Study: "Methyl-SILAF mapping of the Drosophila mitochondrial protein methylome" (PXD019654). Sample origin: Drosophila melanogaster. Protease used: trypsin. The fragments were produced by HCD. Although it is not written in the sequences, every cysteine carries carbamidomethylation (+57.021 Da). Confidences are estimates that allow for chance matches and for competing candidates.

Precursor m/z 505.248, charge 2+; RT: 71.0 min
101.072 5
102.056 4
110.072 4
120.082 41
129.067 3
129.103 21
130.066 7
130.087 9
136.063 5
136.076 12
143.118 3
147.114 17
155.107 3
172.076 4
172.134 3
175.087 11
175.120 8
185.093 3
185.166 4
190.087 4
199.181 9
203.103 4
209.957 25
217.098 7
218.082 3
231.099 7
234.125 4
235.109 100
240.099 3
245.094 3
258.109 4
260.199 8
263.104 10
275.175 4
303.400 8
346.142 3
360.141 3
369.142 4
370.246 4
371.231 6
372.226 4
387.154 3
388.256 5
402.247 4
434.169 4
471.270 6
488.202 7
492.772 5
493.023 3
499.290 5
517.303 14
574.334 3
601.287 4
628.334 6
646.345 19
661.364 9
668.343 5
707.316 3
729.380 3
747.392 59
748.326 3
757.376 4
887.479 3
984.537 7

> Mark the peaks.
| m/z | ion |
|---|---|
| 147.114 | y(1) +K |
| 260.199 | y(2) +L |
| 388.256 | y(3) +Q |
| 517.303 | y(4) +E |
| 646.345 | y(5) +E |
| 747.392 | y(6) +T |
| 263.104 | b(2) +DF |
| 129.103 | y(1)-18 |
| 130.087 | y(1)-17 |
| 370.246 | y(3)-18 |
| 371.231 | y(3)-17 |
| 499.290 | y(4)-18 |
| 628.334 | y(5)-18 |
| 729.380 | y(6)-18 |
| 245.094 | b(2)-18 |
| 346.142 | b(3)-18 |
| 235.109 | a(2) |
| 203.103 | internal TE-28 |
| 231.099 | internal TE |
| 240.099 | internal EQ-18 |
| 258.109 | internal EQ |
| 360.141 | internal TEE |
| 369.142 | internal EEQ-18 |
| 387.154 | internal EEQ |
| 488.202 | internal TEEQ |
| 101.072 | imm(Q) |
| 102.056 | imm(E) |
| 120.082 | imm(F) |

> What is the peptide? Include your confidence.
DFTEEQLK (prob. 0.99)